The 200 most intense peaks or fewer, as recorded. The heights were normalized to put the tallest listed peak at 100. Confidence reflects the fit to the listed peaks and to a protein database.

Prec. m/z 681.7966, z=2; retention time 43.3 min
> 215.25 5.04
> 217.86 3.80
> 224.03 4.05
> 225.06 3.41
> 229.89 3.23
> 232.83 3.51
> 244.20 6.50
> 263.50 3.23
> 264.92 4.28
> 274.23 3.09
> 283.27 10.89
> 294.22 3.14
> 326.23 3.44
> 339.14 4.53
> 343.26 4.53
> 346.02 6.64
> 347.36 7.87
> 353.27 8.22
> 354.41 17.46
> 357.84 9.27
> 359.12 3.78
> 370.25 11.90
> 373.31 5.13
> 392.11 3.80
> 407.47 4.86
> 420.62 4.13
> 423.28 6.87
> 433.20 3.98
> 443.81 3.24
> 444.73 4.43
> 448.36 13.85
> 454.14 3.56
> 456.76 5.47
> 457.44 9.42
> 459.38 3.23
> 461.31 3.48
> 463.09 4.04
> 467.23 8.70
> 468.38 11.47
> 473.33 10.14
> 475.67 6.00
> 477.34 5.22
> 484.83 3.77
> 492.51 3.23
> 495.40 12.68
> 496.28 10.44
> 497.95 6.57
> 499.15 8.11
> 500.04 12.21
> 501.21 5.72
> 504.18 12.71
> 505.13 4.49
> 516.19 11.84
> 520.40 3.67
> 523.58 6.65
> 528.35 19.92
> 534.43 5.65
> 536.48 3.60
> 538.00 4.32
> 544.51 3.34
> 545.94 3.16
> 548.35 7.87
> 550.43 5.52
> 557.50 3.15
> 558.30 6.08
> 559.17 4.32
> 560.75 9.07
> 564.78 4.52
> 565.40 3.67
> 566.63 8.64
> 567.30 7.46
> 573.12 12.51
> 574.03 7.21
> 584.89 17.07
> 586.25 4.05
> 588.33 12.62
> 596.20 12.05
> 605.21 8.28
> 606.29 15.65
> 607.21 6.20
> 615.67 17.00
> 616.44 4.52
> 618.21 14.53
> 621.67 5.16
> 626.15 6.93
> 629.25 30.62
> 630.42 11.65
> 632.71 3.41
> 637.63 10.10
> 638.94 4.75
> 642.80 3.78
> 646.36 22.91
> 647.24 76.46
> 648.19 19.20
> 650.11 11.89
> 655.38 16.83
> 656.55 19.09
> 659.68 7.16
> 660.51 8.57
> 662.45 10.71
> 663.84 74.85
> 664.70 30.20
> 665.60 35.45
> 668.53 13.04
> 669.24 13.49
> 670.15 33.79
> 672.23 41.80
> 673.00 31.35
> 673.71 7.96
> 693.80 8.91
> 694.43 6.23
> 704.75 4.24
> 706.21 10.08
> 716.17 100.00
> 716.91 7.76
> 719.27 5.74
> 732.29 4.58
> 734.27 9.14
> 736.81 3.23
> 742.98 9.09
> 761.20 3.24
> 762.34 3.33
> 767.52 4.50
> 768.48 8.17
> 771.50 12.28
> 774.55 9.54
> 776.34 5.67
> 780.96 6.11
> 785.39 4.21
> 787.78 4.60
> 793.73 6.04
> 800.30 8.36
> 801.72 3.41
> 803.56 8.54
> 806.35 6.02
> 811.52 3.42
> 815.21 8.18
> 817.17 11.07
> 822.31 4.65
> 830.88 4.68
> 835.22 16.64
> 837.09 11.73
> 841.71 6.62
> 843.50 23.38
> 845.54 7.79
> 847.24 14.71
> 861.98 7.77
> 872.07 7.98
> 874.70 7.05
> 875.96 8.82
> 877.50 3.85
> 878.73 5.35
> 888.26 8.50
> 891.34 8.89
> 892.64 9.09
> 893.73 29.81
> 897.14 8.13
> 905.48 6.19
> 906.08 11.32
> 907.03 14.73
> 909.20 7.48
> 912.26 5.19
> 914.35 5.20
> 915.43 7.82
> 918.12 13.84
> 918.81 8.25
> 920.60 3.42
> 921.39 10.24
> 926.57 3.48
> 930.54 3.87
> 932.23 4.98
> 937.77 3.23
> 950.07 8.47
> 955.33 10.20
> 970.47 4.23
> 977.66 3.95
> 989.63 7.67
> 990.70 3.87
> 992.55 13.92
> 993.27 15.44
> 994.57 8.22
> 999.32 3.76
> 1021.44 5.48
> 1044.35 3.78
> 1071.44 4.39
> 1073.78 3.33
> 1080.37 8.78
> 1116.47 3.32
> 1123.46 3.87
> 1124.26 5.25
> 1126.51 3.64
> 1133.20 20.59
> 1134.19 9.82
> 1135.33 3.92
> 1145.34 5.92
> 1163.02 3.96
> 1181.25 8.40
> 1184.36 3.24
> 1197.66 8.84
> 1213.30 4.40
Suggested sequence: ISEDAMSTASSTY - high
Mods: none
Chemical formula: C55H87N13O25S
Mass error: +9.5 ppm
Intensity explained: 19%
From protein: Serine/threonine-protein phosphatase 4 regulatory subunit 1 (PPP4R1, Q8TF05)
Residues: 938-950
Organism: Homo sapiens
Stretches of unproven order: I1-D4, A9-S10, T12-Y13
Fragment annotation:
370.25	y3
516.19	b5
629.25	y6
630.42	y6 isotope
647.24	b6
648.19	b6 isotope
716.17	y7
734.27	b7
817.17	b8-H2O
835.22	b8
847.24	y8
888.26	b9-H2O
918.12	y9
993.27	b10
1080.37	b11

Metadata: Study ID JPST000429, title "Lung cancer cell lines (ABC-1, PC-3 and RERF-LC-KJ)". Taxonomy: Homo sapiens. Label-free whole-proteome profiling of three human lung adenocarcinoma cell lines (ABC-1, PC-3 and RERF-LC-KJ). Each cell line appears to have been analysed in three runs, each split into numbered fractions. Conditions of this sample: strain: RERF-LC-KJ; material: cells; health: lung adenocarcinoma. The peptides come from proteins digested with trypsin. Setup: LTQ Orbitrap, CID. Fragments were measured at unit resolution, so match them within 0.5 m/z.